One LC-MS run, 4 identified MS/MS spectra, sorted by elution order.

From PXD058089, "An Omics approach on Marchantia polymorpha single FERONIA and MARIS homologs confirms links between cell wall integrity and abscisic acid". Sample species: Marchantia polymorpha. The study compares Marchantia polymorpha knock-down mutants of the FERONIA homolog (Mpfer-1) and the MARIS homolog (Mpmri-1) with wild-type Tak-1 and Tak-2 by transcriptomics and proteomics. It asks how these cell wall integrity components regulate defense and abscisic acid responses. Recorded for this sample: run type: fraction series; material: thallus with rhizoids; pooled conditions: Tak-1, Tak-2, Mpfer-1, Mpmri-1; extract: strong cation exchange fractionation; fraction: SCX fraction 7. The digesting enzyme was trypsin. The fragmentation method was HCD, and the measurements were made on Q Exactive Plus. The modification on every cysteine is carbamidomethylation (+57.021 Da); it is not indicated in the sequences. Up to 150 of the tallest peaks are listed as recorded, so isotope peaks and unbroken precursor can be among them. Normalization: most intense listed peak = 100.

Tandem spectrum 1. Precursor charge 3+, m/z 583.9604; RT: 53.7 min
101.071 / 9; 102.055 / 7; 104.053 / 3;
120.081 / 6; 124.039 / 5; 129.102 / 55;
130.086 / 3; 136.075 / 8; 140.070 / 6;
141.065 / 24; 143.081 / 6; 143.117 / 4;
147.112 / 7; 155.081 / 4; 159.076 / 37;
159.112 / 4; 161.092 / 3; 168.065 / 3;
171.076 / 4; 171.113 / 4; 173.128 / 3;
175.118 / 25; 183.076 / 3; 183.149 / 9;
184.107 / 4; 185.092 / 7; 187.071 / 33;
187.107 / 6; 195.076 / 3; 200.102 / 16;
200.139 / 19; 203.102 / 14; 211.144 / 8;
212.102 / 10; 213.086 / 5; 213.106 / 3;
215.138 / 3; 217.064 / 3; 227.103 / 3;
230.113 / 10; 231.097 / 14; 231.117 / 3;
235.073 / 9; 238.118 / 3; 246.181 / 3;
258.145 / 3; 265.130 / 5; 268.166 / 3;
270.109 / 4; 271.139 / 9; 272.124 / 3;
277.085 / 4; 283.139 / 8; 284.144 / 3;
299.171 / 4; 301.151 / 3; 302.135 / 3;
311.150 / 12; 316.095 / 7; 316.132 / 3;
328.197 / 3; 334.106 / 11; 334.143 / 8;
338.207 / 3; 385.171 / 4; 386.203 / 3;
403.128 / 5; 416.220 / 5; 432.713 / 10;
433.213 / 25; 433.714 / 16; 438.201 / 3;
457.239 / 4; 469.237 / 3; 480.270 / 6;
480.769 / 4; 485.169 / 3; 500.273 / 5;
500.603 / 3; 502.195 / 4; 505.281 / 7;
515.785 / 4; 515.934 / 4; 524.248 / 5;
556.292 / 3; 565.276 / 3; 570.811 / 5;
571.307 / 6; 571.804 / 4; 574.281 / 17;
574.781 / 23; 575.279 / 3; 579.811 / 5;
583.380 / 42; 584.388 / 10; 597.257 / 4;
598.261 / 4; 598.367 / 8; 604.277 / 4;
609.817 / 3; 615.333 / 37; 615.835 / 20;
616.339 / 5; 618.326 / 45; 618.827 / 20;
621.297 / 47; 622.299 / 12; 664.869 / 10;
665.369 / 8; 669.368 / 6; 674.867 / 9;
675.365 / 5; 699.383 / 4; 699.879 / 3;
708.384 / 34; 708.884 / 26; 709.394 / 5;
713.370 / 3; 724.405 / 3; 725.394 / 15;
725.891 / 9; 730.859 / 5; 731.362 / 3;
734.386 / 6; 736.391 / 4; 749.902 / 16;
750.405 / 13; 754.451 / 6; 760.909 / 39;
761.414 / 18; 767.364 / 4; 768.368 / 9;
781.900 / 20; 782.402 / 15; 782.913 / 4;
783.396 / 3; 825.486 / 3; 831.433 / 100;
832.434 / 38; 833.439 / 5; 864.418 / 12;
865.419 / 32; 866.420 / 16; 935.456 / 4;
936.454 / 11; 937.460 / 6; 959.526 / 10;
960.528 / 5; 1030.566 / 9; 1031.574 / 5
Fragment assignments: 175.118 -> y(1) +R; 524.248 -> y(4) +SFD; 621.297 -> y(5) +P; 311.150 -> y(5)(2+); 734.386 -> y(6) +L; 831.433 -> y(7) +P; 416.220 -> y(7)(2+); 959.526 -> y(8) +K; 480.270 -> y(8)(2+); 1030.566 -> y(9) +A; 515.785 -> y(9)(2+); 579.811 -> y(10)(2+) +Q; 615.333 -> y(11)(2+) +A; 664.869 -> y(12)(2+) +V; 708.384 -> y(13)(2+) +S; 781.900 -> y(14)(2+) +M[Oxidation]; 187.071 -> b(2) +GE; 334.106 -> b(3) +M[Oxidation]; 570.811 -> y(10)-H2O(2+); 571.307 -> y(10)-NH3(2+); 699.383 -> y(13)-H2O(2+); 749.902 -> y(14)-CH4SO(2+); 270.109 -> b(3)-CH4SO; 316.095 -> b(3)-H2O; 403.128 -> b(4)-H2O; 502.195 -> b(5)-H2O; 159.076 -> a(2); 258.145 -> SVA internal; 271.139 -> AQA internal; 299.171 -> VAQ internal; 316.132 -> M[Oxidation]SV-H2O internal; 328.197 -> QAK internal; 334.143 -> M[Oxidation]SV internal; 386.203 -> SVAQ internal; 101.071 -> imm Q; 102.055 -> imm E; 104.053 -> imm M; 120.081 -> imm F; 480.769 -> y(8)(2+) isotope; 571.804 -> y(10)-NH3(2+) isotope; 615.835 -> y(11)(2+) isotope; 616.339 -> y(11)(2+) 2nd isotope; 622.299 -> y(5) isotope; 665.369 -> y(12)(2+) isotope; 699.879 -> y(13)-H2O(2+) isotope; 708.884 -> y(13)(2+) isotope; 750.405 -> y(14)-CH4SO(2+) isotope; 782.402 -> y(14)(2+) isotope; 832.434 -> y(7) isotope; 833.439 -> y(7) 2nd isotope; 960.528 -> y(8) isotope; 1031.574 -> y(9) isotope
Peptide: GEM[Oxidation]SVAQAKPLPSFDR picked at isotope +1
Est. probability: 99%
PTMs: oxidation on M3
Molecular formula: C75H121N21O25S
Theoretical neutral mass: 1747.8563 Da

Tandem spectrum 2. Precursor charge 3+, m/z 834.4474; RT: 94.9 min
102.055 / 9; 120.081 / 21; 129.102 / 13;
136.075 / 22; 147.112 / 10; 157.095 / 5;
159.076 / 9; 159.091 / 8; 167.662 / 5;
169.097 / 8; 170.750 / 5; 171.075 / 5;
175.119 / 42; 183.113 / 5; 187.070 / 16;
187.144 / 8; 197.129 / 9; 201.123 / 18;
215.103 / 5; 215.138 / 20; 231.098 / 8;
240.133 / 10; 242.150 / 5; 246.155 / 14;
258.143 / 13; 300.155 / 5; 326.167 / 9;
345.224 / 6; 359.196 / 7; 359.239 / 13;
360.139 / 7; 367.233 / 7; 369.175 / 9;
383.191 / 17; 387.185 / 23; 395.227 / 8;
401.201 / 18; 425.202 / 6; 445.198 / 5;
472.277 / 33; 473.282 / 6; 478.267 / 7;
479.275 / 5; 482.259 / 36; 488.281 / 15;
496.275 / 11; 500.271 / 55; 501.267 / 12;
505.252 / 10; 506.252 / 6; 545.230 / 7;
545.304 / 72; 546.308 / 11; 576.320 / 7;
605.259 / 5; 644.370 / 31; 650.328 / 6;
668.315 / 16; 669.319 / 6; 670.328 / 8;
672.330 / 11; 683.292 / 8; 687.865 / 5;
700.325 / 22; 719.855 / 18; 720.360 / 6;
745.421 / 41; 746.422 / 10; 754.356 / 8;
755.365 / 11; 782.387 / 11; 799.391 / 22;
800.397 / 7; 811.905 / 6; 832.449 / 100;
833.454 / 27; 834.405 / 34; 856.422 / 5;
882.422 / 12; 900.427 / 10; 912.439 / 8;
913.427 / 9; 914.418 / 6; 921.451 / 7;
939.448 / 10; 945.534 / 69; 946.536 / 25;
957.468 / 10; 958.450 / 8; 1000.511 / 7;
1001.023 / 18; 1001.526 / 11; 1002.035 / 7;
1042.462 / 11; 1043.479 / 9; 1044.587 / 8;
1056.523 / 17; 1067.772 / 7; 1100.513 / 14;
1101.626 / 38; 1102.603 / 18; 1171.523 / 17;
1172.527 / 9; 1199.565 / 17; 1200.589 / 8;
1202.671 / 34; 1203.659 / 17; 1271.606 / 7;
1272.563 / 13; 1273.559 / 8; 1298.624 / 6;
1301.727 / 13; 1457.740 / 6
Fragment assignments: 175.119 -> y(1) +R; 246.155 -> y(2) +A; 359.239 -> y(3) +L; 488.281 -> y(4) +E; 545.304 -> y(5) +G; 644.370 -> y(6) +V; 745.421 -> y(7) +T; 832.449 -> y(8) +S; 945.534 -> y(9) +L; 1101.626 -> y(11) +GV; 1202.671 -> y(12) +T; 1301.727 -> y(13) +V; 1001.023 -> y(21)(2+); 215.138 -> b(2) +LT; 401.201 -> b(4) +EG; 500.271 -> b(5) +V; 1100.513 -> b(12); 197.129 -> b(2)-H2O; 326.167 -> b(3)-H2O; 383.191 -> b(4)-H2O; 482.259 -> b(5)-H2O; 939.448 -> b(10)-NH3; 187.144 -> a(2); 472.277 -> a(5); 129.102 -> GV-CO internal; 157.095 -> GV internal; 159.076 -> AS internal; 169.097 -> PA internal; 183.113 -> VT-H2O internal; 187.070 -> EG internal; 201.123 -> VT internal; 231.098 -> TE internal; 240.133 -> VTG-H2O internal; 258.143 -> VTG internal; 300.155 -> GEL internal; 387.185 -> TEGV internal; 102.055 -> imm E; 473.282 -> a(5) isotope; 546.308 -> y(5) isotope; 746.422 -> y(7) isotope; 833.454 -> y(8) isotope; 946.536 -> y(9) isotope; 1001.526 -> y(21)(2+) isotope; 1002.035 -> y(21)(2+) 2nd isotope
Peptide: LTEGVPASSNSGVVTGVLSTVGELAR picked at isotope +1
Est. probability: 99%
PTMs: none
Molecular formula: C106H182N30O39
Theoretical neutral mass: 2499.3180 Da

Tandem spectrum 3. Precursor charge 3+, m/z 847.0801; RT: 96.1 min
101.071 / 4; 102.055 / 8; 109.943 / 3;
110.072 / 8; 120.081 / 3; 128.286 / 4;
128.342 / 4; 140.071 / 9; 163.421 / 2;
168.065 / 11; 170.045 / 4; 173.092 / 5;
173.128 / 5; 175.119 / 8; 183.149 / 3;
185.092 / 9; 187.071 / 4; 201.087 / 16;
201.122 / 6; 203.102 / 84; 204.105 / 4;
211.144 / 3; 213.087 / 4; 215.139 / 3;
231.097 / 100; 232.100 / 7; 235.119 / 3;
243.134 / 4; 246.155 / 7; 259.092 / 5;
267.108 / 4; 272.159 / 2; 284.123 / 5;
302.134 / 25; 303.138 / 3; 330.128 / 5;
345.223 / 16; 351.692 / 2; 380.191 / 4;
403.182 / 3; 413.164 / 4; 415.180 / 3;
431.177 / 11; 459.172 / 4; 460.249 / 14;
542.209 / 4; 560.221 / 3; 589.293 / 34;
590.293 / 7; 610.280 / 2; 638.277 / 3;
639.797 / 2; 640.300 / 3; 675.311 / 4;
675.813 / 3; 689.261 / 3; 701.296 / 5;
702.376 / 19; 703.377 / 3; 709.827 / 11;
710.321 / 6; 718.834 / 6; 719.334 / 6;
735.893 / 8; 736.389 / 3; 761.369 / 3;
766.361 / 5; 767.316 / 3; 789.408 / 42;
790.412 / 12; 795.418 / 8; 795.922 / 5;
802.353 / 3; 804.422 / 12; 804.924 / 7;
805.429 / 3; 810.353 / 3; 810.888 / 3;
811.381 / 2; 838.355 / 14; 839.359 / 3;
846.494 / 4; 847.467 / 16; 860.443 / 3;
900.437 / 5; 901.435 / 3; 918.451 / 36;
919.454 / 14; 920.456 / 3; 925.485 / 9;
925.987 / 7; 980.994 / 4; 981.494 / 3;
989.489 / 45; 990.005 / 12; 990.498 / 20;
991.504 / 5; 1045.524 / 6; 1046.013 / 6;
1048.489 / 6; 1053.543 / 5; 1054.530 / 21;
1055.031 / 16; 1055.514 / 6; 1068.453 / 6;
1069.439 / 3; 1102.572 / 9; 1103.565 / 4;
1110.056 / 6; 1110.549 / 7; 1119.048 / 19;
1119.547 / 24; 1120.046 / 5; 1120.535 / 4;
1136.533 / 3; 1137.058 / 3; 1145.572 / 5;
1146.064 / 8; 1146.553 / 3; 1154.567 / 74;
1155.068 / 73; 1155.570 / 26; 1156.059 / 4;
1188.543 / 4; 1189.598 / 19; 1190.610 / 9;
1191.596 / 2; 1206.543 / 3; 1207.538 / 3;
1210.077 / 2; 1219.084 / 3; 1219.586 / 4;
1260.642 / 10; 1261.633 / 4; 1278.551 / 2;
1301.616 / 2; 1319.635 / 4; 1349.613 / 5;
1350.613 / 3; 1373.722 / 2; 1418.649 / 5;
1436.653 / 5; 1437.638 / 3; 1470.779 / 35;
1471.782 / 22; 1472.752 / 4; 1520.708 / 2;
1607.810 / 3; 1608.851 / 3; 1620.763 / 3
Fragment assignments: 175.119 -> y(1) +R; 246.155 -> y(2) +A; 345.223 -> y(3) +V; 460.249 -> y(4) +D; 589.293 -> y(5) +E; 702.376 -> y(6) +I; 351.692 -> y(6)(2+); 789.408 -> y(7) +S; 918.451 -> y(8) +E; 989.489 -> y(9) +A; 1102.572 -> y(10) +L; 1189.598 -> y(11) +S; 1260.642 -> y(12) +A; 1373.722 -> y(13) +L; 1470.779 -> y(14) +P; 735.893 -> y(14)(2+); 804.422 -> y(15)(2+) +H; 925.485 -> y(17)(2+) +LE; 990.005 -> y(18)(2+) +E; 1054.530 -> y(19)(2+) +E; 1119.048 -> y(20)(2+) +E; 1154.567 -> y(21)(2+) +A; 1219.084 -> y(22)(2+) +E; 231.097 -> b(2) +TE; 302.134 -> b(3) +A; 431.177 -> b(4) +E; 560.221 -> b(5) +E; 689.261 -> b(6) +E; 1068.453 -> b(9) +LEH; 639.797 -> b(11)(2+) +PL; 1349.613 -> b(12) +A; 675.311 -> b(12)(2+); 1436.653 -> b(13) +S; 718.834 -> b(13)(2+); 1620.763 -> b(15) +LA; 810.888 -> b(15)(2+); 900.437 -> y(8)-H2O; 795.418 -> y(15)-H2O(2+); 980.994 -> y(18)-H2O(2+); 1045.524 -> y(19)-H2O(2+); 1145.572 -> y(21)-H2O(2+); 1210.077 -> y(22)-H2O(2+); 213.087 -> b(2)-H2O; 284.123 -> b(3)-H2O; 413.164 -> b(4)-H2O; 542.209 -> b(5)-H2O; 1418.649 -> b(13)-H2O; 709.827 -> b(13)-H2O(2+); 766.361 -> b(14)-H2O(2+); 203.102 -> a(2); 403.182 -> a(4); 173.092 -> EA-CO internal; 173.128 -> SL-CO internal; 183.149 -> PL-CO internal; 201.087 -> EA internal; 201.122 -> SL internal; 211.144 -> PL internal; 215.139 -> EL-CO internal; 235.119 -> HP internal; 243.134 -> EL internal; 259.092 -> EE internal; 267.108 -> EH internal; 272.159 -> LAS internal; 330.128 -> EAE internal; 380.191 -> LEH internal; 415.180 -> EDVA internal; 459.172 -> EAEE internal; 102.055 -> imm E; 110.072 -> imm H; 204.105 -> a(2) isotope; 232.100 -> b(2) isotope; 303.138 -> b(3) isotope; 590.293 -> y(5) isotope; 640.300 -> b(11)(2+) isotope; 675.813 -> b(12)(2+) isotope; 703.377 -> y(6) isotope; 719.334 -> b(13)(2+) isotope; 736.389 -> y(14)(2+) isotope; 790.412 -> y(7) isotope; 795.922 -> y(15)-H2O(2+) isotope; 804.924 -> y(15)(2+) isotope; 805.429 -> y(15)(2+) 2nd isotope; 901.435 -> y(8)-H2O isotope; 919.454 -> y(8) isotope; 920.456 -> y(8) 2nd isotope; 925.987 -> y(17)(2+) isotope; 981.494 -> y(18)-H2O(2+) isotope; 990.498 -> y(18)(2+) isotope; 1055.031 -> y(19)(2+) isotope; 1119.547 -> y(20)(2+) isotope; 1120.046 -> y(20)(2+) 2nd isotope; 1146.064 -> y(21)-H2O(2+) isotope; 1155.068 -> y(21)(2+) isotope; 1155.570 -> y(21)(2+) 2nd isotope; 1190.610 -> y(11) isotope; 1219.586 -> y(22)(2+) isotope; 1350.613 -> b(12) isotope; 1471.782 -> y(14) isotope
Peptide: TEAEEELEHPLASLAESIEDVAR picked at isotope +1
Est. probability: 99%
PTMs: none
Molecular formula: C107H172N28O43
Theoretical neutral mass: 2537.2133 Da

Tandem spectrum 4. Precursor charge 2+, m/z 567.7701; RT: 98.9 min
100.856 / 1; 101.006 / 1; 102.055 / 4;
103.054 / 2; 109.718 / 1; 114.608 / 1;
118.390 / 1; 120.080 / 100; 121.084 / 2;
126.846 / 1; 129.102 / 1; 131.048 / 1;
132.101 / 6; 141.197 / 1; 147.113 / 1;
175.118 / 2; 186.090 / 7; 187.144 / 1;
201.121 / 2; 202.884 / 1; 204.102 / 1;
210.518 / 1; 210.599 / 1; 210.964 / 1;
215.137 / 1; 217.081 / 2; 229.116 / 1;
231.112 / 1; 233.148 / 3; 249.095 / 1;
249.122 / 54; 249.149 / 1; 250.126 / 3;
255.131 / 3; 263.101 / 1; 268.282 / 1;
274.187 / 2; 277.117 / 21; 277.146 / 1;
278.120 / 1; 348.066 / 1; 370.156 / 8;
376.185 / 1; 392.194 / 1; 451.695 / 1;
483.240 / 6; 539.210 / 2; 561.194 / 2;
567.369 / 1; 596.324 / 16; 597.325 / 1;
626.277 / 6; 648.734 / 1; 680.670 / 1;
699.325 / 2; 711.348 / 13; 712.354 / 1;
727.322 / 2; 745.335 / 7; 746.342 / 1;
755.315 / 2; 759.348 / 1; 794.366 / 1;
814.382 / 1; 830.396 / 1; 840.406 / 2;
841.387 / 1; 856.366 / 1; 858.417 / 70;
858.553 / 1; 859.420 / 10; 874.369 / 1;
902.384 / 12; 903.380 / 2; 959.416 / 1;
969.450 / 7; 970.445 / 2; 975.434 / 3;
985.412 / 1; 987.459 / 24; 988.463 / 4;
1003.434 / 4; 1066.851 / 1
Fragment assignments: 132.101 -> y(1) +L; 233.148 -> y(2) +T; 370.156 -> y(3) +D[Cation:Na]; 483.240 -> y(4) +I; 596.324 -> y(5) +I; 711.348 -> y(6) +D; 858.417 -> y(7) +F; 987.459 -> y(8) +E; 277.117 -> b(2) +FE; 539.210 -> b(4) +FD; 902.384 -> b(7) +IID[Cation:Na]; 1003.434 -> b(8) +T; 215.137 -> y(2)-H2O; 840.406 -> y(7)-H2O; 969.450 -> y(8)-H2O; 249.122 -> a(2); 975.434 -> a(8); 201.121 -> DI-CO internal; 229.116 -> DI internal; 263.101 -> FD internal; 376.185 -> FDI internal; 102.055 -> imm E; 120.080 -> imm F; 121.084 -> imm F isotope; 250.126 -> a(2) isotope; 278.120 -> b(2) isotope; 597.325 -> y(5) isotope; 712.354 -> y(6) isotope; 859.420 -> y(7) isotope; 903.380 -> b(7) isotope; 988.463 -> y(8) isotope
Peptide: FEFDIIDTL + a sodium ion in place of a proton (+21.982 Da) (site open)
Est. probability: 90%